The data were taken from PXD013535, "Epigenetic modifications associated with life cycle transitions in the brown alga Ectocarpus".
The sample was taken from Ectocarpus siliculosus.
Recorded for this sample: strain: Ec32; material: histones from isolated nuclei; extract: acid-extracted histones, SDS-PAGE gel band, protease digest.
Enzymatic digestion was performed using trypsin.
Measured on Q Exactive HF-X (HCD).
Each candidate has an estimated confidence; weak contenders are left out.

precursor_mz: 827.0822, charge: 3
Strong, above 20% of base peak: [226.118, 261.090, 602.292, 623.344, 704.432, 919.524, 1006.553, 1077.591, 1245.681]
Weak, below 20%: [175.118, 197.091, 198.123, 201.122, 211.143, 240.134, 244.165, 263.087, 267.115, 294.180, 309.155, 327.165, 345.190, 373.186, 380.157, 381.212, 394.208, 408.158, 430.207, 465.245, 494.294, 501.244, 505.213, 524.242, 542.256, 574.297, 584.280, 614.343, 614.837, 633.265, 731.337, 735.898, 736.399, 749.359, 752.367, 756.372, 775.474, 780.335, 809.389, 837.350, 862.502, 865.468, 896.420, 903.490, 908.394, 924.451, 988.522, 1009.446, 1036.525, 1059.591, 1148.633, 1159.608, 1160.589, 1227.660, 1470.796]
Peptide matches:
* [+42.0106]-AM[+15.9949]FPQFGATPGAPAASGSAPLLSFK [0.99]
Mods: acetylation on the N-terminus and oxidation on M2
Monoisotopic mass: 2478.2253 Da
Precursor mass error: -0.2 ppm
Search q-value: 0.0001
Protein: Pru domain-containing protein (Esi_0214_0017, D7FRG2)
Protein positions: 2-26
Organism: Ectocarpus siliculosus
Precursor neutral mass: 2478.225 Da
Order not fixed by the main ion series: A1-M2, P10-A12, P20-L21, F24-K25
Interpreted peaks: 197.091 -> b2-CH4SO, 198.123 -> int PQ-CO, 201.122 -> int LS, 211.143 -> int PL, 226.118 -> int PQ, 240.134 -> int APA, 261.090 -> b2, 294.180 -> y2, 327.165 -> int GATP, 373.186 -> int FPQ, 381.212 -> y3, 394.208 -> int PGAPA, 408.158 -> b3, 430.207 -> int PQFG, 465.245 -> int PGAPAA, 494.294 -> y4, 501.244 -> int PQFGA, 505.213 -> b4, 602.292 -> int PQFGAT, 614.343 -> y13-H2O^2, 614.837 -> y13-NH3^2, 623.344 -> y13^2, 633.265 -> b5, 704.432 -> y6, 735.898 -> y16^2, 736.399 -> y16^2 13C, 775.474 -> y7, 780.335 -> b6, 837.350 -> b7, 862.502 -> y8, 908.394 -> b8, 919.524 -> y9, 1006.553 -> y10, 1009.446 -> b9, 1059.591 -> y11-H2O, 1077.591 -> y11, 1148.633 -> y12, 1227.660 -> y13-H2O, 1245.681 -> y13, 1470.796 -> y16